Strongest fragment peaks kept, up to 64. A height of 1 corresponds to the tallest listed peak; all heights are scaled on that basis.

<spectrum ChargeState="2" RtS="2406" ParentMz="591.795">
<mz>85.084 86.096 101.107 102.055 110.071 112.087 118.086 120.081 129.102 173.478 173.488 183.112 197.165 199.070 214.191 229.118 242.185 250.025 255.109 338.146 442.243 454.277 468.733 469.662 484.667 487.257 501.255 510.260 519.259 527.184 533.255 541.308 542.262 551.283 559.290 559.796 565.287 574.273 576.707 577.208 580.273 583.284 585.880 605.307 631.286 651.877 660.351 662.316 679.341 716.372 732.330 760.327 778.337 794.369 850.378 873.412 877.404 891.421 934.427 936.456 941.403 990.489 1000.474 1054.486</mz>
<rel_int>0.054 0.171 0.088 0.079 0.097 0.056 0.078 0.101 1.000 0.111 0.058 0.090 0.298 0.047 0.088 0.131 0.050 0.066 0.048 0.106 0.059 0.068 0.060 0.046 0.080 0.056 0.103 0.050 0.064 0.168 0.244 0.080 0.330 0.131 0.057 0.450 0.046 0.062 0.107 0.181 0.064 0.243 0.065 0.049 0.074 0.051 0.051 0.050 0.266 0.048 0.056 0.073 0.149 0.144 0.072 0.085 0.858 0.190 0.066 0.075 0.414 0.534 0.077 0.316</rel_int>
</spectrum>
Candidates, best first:
  KIM(ox)DRFEEV 0.99
Mods: oxidation on M3; Molecular formula: C51H83N13O17S; Monoisotopic mass: 1181.5751 Da; Precursor neutral mass: 1181.575 Da; Order not shown by the fragments: F6-E7
Fragment ions: imm(L/I) 86.10 | a(1) 101.11 | imm(E) 102.06 | imm(R-NH3) 112.09 | y(1) 118.09 | imm(F) 120.08 | a(2) 214.19 | y(2)-H2O 229.12 | b(2) 242.19 | b(7)(2+) 468.73 | b(8)(2+) 533.26 | prec-CH4SO(2+) 559.80 | prec-NH3(2+) 583.28 | b(5) 660.35 | y(5)-NH3 662.32 | y(5) 679.34 | y(6) 794.37 | y(7)-CH4SO 877.40 | b(7) 936.46 | y(7) 941.40 | y(8)-CH4SO 990.49 | y(8) 1054.49

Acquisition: Sample source (organism): Homo sapiens. Experimental condition: run type: fraction series; strain: SK-N-MC expressing HLA-A*02:01; material: cells; health: Ewing sarcoma; treatment: interferon gamma; dose: 100 IU/mL; time: 24 h; extract: HLA class I peptides (bb7.2 immunoprecipitation); fraction: 9. Prep note: protease digestion skipped. Instrument used: Orbitrap Fusion. Fragmentation used: HCD.